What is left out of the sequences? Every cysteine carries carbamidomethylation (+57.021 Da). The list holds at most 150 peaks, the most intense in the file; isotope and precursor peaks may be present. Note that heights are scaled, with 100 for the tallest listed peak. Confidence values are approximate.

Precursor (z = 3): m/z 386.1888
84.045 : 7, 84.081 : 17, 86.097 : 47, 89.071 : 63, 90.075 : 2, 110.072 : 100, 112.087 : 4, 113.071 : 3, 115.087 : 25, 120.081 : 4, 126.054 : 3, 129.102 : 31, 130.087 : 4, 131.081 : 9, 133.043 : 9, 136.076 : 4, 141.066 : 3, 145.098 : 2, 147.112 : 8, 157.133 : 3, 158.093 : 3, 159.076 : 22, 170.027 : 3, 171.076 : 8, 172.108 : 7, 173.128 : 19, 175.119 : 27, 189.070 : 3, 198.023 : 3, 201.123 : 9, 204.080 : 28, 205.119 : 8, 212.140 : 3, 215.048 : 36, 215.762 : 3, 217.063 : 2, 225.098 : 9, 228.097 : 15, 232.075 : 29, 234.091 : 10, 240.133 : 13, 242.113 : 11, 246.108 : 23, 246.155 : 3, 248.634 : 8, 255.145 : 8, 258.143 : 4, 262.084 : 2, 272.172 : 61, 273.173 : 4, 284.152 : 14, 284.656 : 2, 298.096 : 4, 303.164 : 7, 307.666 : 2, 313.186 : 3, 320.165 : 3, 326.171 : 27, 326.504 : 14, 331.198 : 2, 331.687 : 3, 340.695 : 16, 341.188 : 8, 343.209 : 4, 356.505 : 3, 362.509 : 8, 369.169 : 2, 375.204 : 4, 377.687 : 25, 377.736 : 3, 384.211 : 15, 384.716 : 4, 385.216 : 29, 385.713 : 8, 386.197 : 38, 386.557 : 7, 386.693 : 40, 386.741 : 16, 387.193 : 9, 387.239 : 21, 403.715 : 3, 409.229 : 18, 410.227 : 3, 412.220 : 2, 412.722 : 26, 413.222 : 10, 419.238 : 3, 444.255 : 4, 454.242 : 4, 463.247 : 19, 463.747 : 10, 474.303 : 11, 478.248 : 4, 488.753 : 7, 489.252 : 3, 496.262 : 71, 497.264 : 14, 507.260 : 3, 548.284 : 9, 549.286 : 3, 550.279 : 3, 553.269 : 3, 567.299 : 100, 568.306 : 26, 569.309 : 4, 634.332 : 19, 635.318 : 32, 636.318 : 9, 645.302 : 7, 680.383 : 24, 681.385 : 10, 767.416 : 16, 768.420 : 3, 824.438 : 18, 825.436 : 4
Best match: ACTGSLASHPR
Conf.: high, 99%
Chemical formula: C46H77N17O16S; Precursor error: -0.8 ppm; Matched intensity: 58%; Bonds covered: 10 of 10; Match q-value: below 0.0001; Neutral mass: 1155.545 Da; Order taken from the database: none
Ion assignments: {"86.097": "imm(L/I)", "110.072": "imm(H)", "112.087": "imm(R-NH3)", "131.081": "internal TG-CO", "133.043": "imm(C(cam))", "141.066": "internal TG-H2O", "158.093": "y1-NH3", "159.076": "internal TG", "173.128": "internal SL-CO", "175.119": "y1", "201.123": "internal SL", "204.080": "a2", "205.119": "y3(2+)", "225.098": "internal SH", "228.097": "internal TGS-H2O", "232.075": "b2", "234.091": "internal CT-CO", "240.133": "internal GSL-H2O", "246.108": "internal TGS", "248.634": "y4(2+)", "255.145": "y2-NH3", "258.143": "internal GSL", "262.084": "internal CT", "272.172": "y2", "273.173": "y2 isotope", "284.152": "y5(2+)", "284.656": "y5(2+) isotope", "331.687": "y6-H2O(2+)", "340.695": "y6(2+)", "362.509": "y10(3+)", "375.204": "y7-H2O(2+)", "384.211": "y7(2+)", "384.716": "y7(2+) isotope", "403.715": "y8-H2O(2+)", "409.229": "y3", "412.722": "y8(2+)", "413.222": "y8(2+) isotope", "454.242": "y9-H2O(2+)", "463.247": "y9(2+)", "463.747": "y9(2+) isotope", "478.248": "y4-H2O", "496.262": "y4", "497.264": "y4 isotope", "567.299": "y5", "568.306": "y5 isotope", "569.309": "y5 2nd isotope", "680.383": "y6", "681.385": "y6 isotope", "767.416": "y7", "768.420": "y7 isotope", "824.438": "y8", "825.436": "y8 isotope"}

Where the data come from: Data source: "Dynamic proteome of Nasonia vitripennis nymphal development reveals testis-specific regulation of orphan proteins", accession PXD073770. Sample source (organism): Nasonia vitripennis. Proteins were proteolysed with trypsin. The data come from Q Exactive HF.